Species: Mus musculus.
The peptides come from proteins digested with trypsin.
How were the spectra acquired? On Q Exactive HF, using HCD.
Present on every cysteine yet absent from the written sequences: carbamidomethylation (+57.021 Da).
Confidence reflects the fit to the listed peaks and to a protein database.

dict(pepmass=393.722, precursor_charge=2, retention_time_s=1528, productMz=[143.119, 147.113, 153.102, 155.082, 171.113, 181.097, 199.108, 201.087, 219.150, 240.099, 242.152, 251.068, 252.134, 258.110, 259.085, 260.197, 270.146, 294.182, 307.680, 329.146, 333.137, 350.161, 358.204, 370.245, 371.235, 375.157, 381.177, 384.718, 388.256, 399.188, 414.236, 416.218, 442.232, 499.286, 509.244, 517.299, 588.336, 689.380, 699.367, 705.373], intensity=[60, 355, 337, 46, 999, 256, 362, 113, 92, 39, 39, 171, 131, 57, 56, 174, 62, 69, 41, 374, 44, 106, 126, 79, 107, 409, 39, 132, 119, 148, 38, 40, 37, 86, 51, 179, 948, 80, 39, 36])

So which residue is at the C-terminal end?
The residue is lysine (K).

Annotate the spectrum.
147.113 (y1 +K), 388.256 (y3 +IQ), 517.299 (y4 +E), 307.680 (y5(2+) +P), 358.204 (y6(2+) +T), 270.146 (b3 +ATP), 399.188 (b4 +E), 370.245 (y3-H2O), 499.286 (y4-H2O), 155.082 (b2-H2O), 252.134 (b3-H2O), 381.177 (b4-H2O), 242.152 (a3), 384.718 (precursor-H2O(2+))

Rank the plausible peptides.
ATPEIQK
Estimated confidence: 85%
Runners-up: ATPEQIK - 15%
Two adjacent residues could be the other way round.

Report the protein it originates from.
Cystatin domain containing 5 (Cstdc5, Q497J0), residues 12 to 18 (other genes whose proteins hold it: 1).

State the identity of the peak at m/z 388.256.
The peak at m/z 388.256 is y3: the last 3 residues (IQK), charge 1+.

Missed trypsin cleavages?
Count: 0.

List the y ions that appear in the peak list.
y1, y3, y4, y5 and y6.